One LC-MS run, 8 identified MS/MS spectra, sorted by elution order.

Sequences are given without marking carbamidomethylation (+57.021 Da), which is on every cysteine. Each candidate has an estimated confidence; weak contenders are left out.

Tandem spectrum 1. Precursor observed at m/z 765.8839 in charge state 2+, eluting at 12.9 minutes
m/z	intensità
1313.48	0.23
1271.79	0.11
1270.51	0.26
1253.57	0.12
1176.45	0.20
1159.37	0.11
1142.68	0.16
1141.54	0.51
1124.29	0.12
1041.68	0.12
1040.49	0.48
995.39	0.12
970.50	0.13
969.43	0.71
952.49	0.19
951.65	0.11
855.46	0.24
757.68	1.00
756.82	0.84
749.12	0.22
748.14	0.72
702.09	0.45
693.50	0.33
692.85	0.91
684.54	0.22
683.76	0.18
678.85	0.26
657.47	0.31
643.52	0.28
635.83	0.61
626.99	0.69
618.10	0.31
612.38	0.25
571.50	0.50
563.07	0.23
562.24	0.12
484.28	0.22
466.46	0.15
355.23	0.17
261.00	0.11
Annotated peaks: b2 261.00, y3 355.23, y4 484.28, b5 562.24, y10 2+ 571.50, y5 612.38, y11 2+ 635.83, b11 2+ 657.47, b12 2+ or y12 2+ 692.85, precursor-H2O 2+ 756.82, precursor-NH3 2+ 757.68, y7 855.46, y8-NH3 952.49, y8 969.43, y8 iso1 970.50, y9 1040.49, y9 iso1 1041.68, y10 1141.54, y10 iso1 1142.68, b10-NH3 1159.37, b10 1176.45, y11-NH3 1253.57, y11 1270.51, b11 1313.48
Top hit: FLETANNEKEHAK (0.99)
Formula: C66H103N19O23
Theoretical neutral mass: 1529.7474 Da
Precursor mass error: +3.8 ppm
Order not shown by the fragments: F1-L2, N7-E8, A12-K13

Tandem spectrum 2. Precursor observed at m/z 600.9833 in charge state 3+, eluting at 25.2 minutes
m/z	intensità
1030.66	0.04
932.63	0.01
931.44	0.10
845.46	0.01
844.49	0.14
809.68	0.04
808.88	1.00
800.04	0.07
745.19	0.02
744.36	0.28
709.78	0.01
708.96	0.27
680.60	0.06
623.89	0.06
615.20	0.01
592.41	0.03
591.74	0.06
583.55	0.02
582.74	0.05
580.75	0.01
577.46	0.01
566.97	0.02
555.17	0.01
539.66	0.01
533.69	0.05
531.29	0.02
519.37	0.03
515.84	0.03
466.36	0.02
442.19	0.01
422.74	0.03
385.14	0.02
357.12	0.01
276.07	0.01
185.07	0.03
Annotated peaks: b2 185.07, y10 2+ 531.29, y11 2+ 566.97, y12 2+ 623.89, y13 2+ 680.60, y14 2+ 708.96, y15 2+ 744.36, y16-H2O 2+ 800.04, y16 2+ 808.88
Top hit: AIEAGLNAGTDAIAKEEK (0.99)
Formula: C76H129N21O29
Theoretical neutral mass: 1799.9265 Da
Precursor mass error: +0.9 ppm
Order not shown by the fragments: A1-I2, G9-K18

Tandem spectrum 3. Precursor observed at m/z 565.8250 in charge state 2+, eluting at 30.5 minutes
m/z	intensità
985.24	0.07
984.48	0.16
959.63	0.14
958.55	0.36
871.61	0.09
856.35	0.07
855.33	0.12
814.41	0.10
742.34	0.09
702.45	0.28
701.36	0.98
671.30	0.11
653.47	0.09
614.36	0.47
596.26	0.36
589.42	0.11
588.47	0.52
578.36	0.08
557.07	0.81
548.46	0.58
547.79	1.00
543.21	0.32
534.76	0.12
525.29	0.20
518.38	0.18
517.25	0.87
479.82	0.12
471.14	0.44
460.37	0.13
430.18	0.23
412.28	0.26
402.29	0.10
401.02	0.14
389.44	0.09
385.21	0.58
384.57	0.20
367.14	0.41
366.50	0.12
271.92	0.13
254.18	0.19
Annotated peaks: a5 402.29, b5-H2O 412.28, b5 430.18, y4 460.37, y10 2+ 479.82, y5 517.25, y5 iso1 518.38, b6-H2O 525.29, b6 543.21, precursor-H2O 2+ 557.07, y6 588.47, y6 iso1 589.42, b7-H2O 596.26, b7 614.36, b8 671.30, y7 701.36, y7 iso1 702.45, b9 742.34, y8 814.41, b10 855.33, b10 iso1 856.35, y9 871.61, y10 958.55, y10 iso1 959.63, b11 984.48
Top hit: ATSGILAGALEK (0.99)
Formula: C49H87N13O17
Theoretical neutral mass: 1129.6343 Da
Precursor mass error: +1.0 ppm
Order not shown by the fragments: A1-T2

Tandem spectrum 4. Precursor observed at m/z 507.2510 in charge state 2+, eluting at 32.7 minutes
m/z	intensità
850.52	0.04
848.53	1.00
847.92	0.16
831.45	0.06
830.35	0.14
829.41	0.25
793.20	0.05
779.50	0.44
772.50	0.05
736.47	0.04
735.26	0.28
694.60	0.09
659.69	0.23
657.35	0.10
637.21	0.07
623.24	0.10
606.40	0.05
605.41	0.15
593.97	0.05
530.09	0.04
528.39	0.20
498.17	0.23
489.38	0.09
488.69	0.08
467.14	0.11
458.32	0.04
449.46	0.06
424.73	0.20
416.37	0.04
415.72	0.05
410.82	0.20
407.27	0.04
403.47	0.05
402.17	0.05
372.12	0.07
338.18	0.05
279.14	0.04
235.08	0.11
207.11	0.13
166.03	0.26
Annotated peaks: y1 166.03, a2 207.11, b2 235.08, y2 279.14, b7 2+ 424.73, precursor-H2O 2+ 498.17, b6 735.26, y6 779.50, b7 848.53
Top hit: SFDKQELF (0.95)
Formula: C47H68N10O15
Theoretical neutral mass: 1012.4866 Da
Precursor mass error: +0.9 ppm
Order not shown by the fragments: S1-F2, D3-E6

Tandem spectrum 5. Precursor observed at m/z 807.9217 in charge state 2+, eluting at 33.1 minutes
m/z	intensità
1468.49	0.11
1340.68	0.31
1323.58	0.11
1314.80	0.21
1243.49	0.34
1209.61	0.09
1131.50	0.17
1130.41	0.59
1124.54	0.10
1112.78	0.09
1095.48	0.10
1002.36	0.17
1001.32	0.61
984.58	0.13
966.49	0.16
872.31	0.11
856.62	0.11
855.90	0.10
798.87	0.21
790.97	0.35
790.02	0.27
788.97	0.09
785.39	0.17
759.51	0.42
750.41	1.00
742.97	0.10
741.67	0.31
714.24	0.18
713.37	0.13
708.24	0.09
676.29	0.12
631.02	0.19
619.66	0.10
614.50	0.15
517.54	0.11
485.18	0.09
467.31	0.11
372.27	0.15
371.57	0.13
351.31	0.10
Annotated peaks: b4 372.27, b5-H2O 467.31, b5 485.18, y4 517.54, y13 2+ 750.41, y6 759.51, precursor-H2O 2+ 798.87, b8 856.62, b9-H2O 966.49, b9 984.58, y8 1001.32, y8 iso1 1002.36, y9 1130.41, y9 iso1 1131.50, b11-H2O 1209.61, y10 1243.49, y11 1314.80, b12-NH3 1323.58, b12 1340.68
Top hit: N[Deamidated]GQAIEELKNEIQK (0.99)
Formula: C68H115N19O26
Theoretical neutral mass: 1613.8261 Da
Precursor mass error: +1.7 ppm
Order not shown by the fragments: G2-Q3, E7-L8, E11-I12, Q13-K14

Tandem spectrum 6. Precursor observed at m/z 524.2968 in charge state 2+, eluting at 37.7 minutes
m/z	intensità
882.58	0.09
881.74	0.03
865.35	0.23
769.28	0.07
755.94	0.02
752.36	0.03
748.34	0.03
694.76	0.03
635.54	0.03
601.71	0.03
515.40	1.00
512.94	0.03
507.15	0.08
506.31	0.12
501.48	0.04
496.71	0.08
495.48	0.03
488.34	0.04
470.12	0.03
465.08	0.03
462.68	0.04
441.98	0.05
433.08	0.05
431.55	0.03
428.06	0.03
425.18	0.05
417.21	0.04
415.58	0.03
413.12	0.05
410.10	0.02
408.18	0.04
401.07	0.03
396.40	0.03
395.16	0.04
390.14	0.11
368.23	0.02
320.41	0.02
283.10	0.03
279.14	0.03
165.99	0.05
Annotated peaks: y1 165.99, y2 279.14, b3-NH3 283.10, y3-H2O 390.14, b4-H2O 395.16, y3 408.18, b4 413.12, precursor-H2O 2+ 515.40, y6 748.34, b7-NH3 752.36, b7 769.28, b8-NH3 865.35, b8 882.58
Top hit: QGNLKVELF (0.99)
Formula: C48H78N12O14
Theoretical neutral mass: 1046.5760 Da
Precursor mass error: +2.9 ppm
Order not shown by the fragments: Q1-N3, K5-V6

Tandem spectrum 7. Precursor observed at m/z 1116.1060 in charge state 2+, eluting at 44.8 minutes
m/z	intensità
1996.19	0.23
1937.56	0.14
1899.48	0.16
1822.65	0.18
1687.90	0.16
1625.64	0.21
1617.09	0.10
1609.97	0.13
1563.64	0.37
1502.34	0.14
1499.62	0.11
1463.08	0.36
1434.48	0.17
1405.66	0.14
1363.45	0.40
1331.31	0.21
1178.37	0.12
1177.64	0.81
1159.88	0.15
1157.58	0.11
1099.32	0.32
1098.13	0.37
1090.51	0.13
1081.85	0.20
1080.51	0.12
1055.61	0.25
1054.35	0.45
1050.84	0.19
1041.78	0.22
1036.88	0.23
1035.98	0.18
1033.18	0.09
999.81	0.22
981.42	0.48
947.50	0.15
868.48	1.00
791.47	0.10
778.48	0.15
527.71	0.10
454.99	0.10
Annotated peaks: b5 454.99, y8 868.48, y9 981.42, b12 1054.35, y10 1080.51, y11 1177.64, b15 1363.45, y13 1405.66, y14 1463.08, y15 1563.64, y17-H2O 1687.90, b20 1822.65
Top hit: ALQAAAAATGDIPVIGTSITDFK (0.90)
Formula: C99H163N25O33
Theoretical neutral mass: 2230.1845 Da
Precursor mass error: +5.8 ppm
Order not shown by the fragments: A1-A5, D11-I12, G16-T20, D21-K23

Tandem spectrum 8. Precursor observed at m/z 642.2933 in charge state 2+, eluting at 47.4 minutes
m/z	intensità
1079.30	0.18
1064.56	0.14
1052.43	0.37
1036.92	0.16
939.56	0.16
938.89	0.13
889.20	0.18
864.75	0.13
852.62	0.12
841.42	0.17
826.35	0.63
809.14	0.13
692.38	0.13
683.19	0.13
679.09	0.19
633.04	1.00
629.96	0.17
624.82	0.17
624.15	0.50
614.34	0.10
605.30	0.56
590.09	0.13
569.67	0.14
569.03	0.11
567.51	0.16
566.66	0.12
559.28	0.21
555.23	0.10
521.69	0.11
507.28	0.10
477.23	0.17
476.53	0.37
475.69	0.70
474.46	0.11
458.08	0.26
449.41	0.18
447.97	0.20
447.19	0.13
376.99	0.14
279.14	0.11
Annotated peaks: b4 458.08, y4 507.28, b5 605.30, precursor-H2O 2+ 633.04, y6 679.09, y7 826.35, y8 939.56, b10 1079.30
Top hit: NVMIFGDSNTW (0.99)
Formula: C57H82N14O18S
Theoretical neutral mass: 1282.5652 Da
Precursor mass error: +5.3 ppm
Order not shown by the fragments: N1-M3, G6-D7, S8-T10

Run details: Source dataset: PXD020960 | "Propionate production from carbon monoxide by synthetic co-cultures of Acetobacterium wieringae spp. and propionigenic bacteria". Organisms in this study: Acetobacterium wieringae and Anaerotignum neopropionicum DSM 3847. Cell pellets lysed in SDS buffer with sonication; 60 µg protein run shortly on SDS-PAGE, lane cut into four slices, reduced, alkylated, in-gel trypsin digested, C18 cleanup; nanoLC C18 reversed phase, LTQ-Orbitrap XL positive mode, data-dependent CID MS/MS, label-free quantitation. Recorded for this sample: strain: Acetobacterium wieringae strain JM + Anaerotignum neopropionicum DSM 3847; material: cell pellet; treatment: carbon monoxide with 20 mM acetate; medium: basal medium with 1 mM formate, 0.1 g/L yeast extract, 20 mM acetate, CO/N2/CO2 (50:30:20) headspace; time: day 15; extract: SDS lysate, in-gel trypsin digest; fraction: gel slice 3. Proteins were proteolysed with trypsin. Fragment ions were generated by CID. Fragment m/z values are accurate only to about 0.5.